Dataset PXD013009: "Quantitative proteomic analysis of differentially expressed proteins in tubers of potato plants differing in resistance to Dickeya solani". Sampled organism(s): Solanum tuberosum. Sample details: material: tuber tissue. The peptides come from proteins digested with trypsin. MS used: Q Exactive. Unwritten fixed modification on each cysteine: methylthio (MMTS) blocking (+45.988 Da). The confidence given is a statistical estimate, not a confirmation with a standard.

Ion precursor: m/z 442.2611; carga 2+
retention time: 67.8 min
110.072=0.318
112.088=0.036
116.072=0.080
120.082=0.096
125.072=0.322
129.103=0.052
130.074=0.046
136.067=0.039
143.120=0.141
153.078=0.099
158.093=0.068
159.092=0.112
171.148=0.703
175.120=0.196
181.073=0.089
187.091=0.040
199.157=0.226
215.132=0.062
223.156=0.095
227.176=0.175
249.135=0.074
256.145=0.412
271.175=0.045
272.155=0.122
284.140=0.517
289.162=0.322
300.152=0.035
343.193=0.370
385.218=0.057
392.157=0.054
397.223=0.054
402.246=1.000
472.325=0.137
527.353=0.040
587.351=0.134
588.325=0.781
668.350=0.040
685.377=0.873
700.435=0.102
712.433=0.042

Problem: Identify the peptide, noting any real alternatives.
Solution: VVPWIGGR [firm]

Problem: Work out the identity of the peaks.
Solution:
  402.246 y4
  685.377 y6
  588.325 y5
  171.148 a2
  284.140 int. PW
  256.145 int. PW-CO
  343.193 y6²⁺
  289.162 y3
  175.120 y1
  159.092 imm W
  158.093 y1-NH3
  385.218 y4-NH3
  397.223 int. PWI
  668.350 y6-NH3
  112.088 imm R-NH3

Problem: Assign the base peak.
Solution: At m/z 402.246: y4, corresponding to the last 4 residues (IGGR), charge 1+.

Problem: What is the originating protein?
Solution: Uncharacterized protein (KY290_035356, A0ABQ7U739), residues 771 to 778.

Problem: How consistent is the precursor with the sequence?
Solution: Using the theoretical m/z of 442.2611, one obtains an error of +0.1 ppm.